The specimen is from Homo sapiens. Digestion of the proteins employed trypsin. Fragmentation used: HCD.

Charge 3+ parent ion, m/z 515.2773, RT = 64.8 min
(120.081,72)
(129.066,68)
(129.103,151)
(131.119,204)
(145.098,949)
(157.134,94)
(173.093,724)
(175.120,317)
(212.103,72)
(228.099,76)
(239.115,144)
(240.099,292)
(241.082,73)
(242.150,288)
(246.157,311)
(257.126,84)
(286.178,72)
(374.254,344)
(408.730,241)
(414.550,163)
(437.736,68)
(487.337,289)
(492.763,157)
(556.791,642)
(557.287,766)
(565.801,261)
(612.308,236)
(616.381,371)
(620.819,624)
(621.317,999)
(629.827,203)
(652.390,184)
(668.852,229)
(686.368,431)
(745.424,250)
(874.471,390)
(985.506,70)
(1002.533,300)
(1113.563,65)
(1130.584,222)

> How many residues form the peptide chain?
The peptide is 13 residues long.

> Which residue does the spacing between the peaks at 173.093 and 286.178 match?
The gap comes to 113.085. The residue that fits is leucine or isoleucine (L/I), residue mass 113.084.

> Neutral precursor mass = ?
Using (m/z − 1.00728) × 3, the mass is 1542.810 Da.

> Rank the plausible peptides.
TALQQQEEEIKAR
How sure: near certain, 99%

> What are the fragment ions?
175.120 -> y1+, 246.157 -> y2+, 374.254 -> y3+, 487.337 -> y4+, 616.381 -> y5+, 745.424 -> y6+, 874.471 -> y7+, 437.736 -> y7++, 1002.533 -> y8+, 1130.584 -> y9+, 565.801 -> y9++, 629.827 -> y10++, 686.368 -> y11++, 173.093 -> b2+, 286.178 -> b3+, 985.506 -> y8-NH3+, 492.763 -> y8-H2O++, 1113.563 -> y9-NH3+, 556.791 -> y9-H2O++, 557.287 -> y9-NH3++, 620.819 -> y10-H2O++, 621.317 -> y10-NH3++, 145.098 -> a2+, 242.150 -> internal LQ, 257.126 -> internal QQ

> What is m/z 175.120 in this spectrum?
That's y1+ at m/z 175.120, in other words the last residue (R), charge 1+.